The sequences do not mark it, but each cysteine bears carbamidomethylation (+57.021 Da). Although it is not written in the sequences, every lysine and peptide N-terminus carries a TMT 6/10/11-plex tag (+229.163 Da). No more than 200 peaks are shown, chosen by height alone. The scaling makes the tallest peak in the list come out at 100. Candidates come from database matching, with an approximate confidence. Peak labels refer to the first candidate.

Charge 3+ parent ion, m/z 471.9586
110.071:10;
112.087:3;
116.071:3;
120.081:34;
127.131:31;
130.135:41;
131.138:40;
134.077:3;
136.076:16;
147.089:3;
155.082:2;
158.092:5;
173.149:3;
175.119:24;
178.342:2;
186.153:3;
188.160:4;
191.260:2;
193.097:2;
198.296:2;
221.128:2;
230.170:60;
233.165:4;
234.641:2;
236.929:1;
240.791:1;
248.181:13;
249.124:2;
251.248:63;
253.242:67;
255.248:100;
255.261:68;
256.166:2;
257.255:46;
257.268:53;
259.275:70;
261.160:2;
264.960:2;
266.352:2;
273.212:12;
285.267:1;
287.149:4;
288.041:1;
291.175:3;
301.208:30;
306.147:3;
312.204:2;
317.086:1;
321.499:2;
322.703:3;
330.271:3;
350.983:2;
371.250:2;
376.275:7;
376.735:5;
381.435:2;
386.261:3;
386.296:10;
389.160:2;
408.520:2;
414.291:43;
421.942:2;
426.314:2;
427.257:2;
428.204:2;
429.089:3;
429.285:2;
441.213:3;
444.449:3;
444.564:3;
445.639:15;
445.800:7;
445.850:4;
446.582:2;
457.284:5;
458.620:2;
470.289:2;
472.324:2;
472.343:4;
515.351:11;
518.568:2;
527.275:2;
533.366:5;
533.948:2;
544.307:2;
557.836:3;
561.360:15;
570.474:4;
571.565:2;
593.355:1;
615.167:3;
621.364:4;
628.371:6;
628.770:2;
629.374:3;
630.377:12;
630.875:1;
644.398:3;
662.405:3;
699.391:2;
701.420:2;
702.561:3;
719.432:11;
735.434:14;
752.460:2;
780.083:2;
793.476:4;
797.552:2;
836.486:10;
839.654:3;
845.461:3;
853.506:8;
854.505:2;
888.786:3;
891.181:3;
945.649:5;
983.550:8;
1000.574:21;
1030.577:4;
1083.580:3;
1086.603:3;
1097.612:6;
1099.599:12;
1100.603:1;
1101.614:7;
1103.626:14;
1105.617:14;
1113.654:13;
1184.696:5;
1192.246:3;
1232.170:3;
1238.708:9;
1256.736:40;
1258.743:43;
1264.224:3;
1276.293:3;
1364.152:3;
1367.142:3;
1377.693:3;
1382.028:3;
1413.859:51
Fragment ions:
175.12 → y1
752.46 → y4
376.74 → y4 2+
853.51 → y5
427.26 → y5 2+
1000.57 → y6
1113.65 → y7
301.21 → b1
414.29 → b2
561.36 → b3
662.41 → b4
719.43 → b5
158.09 → y1-NH3
515.35 → y2-NH3
735.43 → y4-NH3
836.49 → y5-NH3
983.55 → y6-NH3
644.40 → b4-H2O
701.42 → b5-H2O
273.21 → a1
386.30 → a2
533.37 → a3
1413.86 → p
306.15 → internal FTG
112.09 → immonium R-NH3
120.08 → immonium F
136.08 → immonium Y
230.17 → cleaved tag
127.13 → reporter
130.14 → reporter
131.14 → reporter
854.51 → y5 isotope
Call: AIFTGYKR (confidence 0.99)
Modifications: only the fixed ones
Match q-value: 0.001
Species: Cyprinodon variegatus
Residues the ladder does not order: Y6-K7

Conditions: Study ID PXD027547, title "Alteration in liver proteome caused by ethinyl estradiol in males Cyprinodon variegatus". Species: Cyprinodon variegatus. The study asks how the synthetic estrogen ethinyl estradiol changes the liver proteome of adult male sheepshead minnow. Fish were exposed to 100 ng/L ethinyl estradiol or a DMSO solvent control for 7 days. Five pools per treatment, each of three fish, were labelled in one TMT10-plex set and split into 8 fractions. The sample: run type: fraction series; material: liver; sex: male; TMT mix: 5 ethinyl estradiol 100 ng/L pools and 5 solvent control (DMSO) pools; time: 7 days exposure. Enzyme: trypsin. Analysis was carried out on LTQ Orbitrap Elite.